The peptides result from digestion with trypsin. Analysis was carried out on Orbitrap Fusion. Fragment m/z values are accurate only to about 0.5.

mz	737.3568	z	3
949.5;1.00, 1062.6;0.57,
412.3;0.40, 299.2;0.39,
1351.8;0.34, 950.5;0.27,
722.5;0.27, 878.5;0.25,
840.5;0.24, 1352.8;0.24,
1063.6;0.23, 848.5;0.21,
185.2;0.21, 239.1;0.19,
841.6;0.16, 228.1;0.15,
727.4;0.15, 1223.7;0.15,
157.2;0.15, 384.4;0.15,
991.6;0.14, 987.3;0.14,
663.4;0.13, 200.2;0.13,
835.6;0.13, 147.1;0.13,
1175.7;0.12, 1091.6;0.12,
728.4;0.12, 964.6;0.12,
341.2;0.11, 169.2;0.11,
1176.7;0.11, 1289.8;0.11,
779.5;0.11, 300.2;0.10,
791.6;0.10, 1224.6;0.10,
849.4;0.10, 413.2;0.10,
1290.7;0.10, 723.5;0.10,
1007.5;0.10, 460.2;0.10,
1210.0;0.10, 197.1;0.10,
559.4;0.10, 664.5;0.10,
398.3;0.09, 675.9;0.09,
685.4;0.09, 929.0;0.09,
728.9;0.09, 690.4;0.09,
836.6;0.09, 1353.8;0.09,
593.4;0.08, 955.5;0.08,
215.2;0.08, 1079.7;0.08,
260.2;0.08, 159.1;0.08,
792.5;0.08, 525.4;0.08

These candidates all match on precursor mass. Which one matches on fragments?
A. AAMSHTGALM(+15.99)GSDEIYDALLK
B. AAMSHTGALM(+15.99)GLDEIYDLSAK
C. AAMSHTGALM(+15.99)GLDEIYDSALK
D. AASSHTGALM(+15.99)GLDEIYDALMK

Option A. b and y ions matched to peaks: 13 for A, 7 for B, 8 for C and 3 for D.

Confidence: 0.99
Fragment ions: 147.1 y1, 260.2 y2, 559.4 y5, 690.4 y19+++, 722.5 y6, 723.5 y6 isotope, 727.4 b8, 835.6 y7, 836.6 y7 isotope, 840.5 b9, 841.6 b9 isotope, 964.6 y8, 1062.6 y9-NH3, 1063.6 y9-NH3 isotope, 1079.7 y9, 1223.7 y11, 1224.6 y11 isotope